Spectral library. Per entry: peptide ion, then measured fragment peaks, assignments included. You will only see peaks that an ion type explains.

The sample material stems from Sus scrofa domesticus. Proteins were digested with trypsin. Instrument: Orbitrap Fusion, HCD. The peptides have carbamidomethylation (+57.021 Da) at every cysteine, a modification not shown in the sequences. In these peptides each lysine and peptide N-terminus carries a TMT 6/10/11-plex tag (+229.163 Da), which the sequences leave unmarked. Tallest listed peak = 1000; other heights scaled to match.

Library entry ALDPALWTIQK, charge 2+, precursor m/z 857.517
#1 [159.091,44] <imm. W>
#2 [169.097,36] <internal PA>
#3 [230.170,609] <cleaved tag>
#4 [273.212,122] <a1>
#5 [282.181,46] <internal PAL>
#6 [284.123,27] <internal DPA>
#7 [301.207,273] <b1>
#8 [376.275,342] <y1>
#9 [386.296,34] <a2>
#10 [414.291,136] <b2>
#11 [444.265,39] <y5-NH3^2>
#12 [487.308,31] <y2-NH3>
#13 [504.334,171] <y2>
#14 [529.318,1000] <b3>
#15 [617.417,133] <y3>
#16 [626.369,41] <b4>
#17 [669.414,29] <a5>
#18 [682.391,27] <internal PALWTI>
#19 [697.404,119] <b5>
#20 [718.466,164] <y4>
#21 [782.495,48] <a6>
#22 [810.491,115] <b6>
#23 [904.545,141] <y5>
#24 [996.570,55] <b7>
#25 [1017.626,75] <y6>
#26 [1097.619,37] <b8>
#27 [1185.717,273] <y8>
#28 [1210.709,31] <b9>
Estimated probability: 0.99

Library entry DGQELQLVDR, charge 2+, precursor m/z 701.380
#1 [101.071,83] <imm. Q>
#2 [102.055,59] <imm. E>
#3 [157.108,38] <y1-H2O>
#4 [158.092,120] <y1-NH3>
#5 [175.119,1000] <y1>
#6 [230.170,632] <cleaved tag>
#7 [242.150,99] <internal LQ>
#8 [273.119,139] <y2-NH3>
#9 [290.146,86] <y2>
#10 [345.197,284] <b1>
#11 [372.188,56] <y3-NH3>
#12 [389.215,43] <y3>
#13 [402.219,69] <b2>
#14 [502.293,73] <y4>
#15 [530.277,191] <b3>
#16 [630.356,57] <y5>
#17 [631.324,116] <a4>
#18 [659.320,602] <b4>
#19 [692.374,94] <p-H2O^2>
#20 [692.871,112] <p-NH3^2>
#21 [743.441,197] <y6>
#22 [744.407,40] <a5>
#23 [772.403,347] <b5>
#24 [872.472,138] <a6>
#25 [900.461,447] <b6>
#26 [985.549,37] <a7>
#27 [1013.545,206] <b7>
#28 [1057.562,438] <y9>
#29 [1112.615,66] <b8>
#30 [1227.632,178] <b9>
Estimated probability: 0.99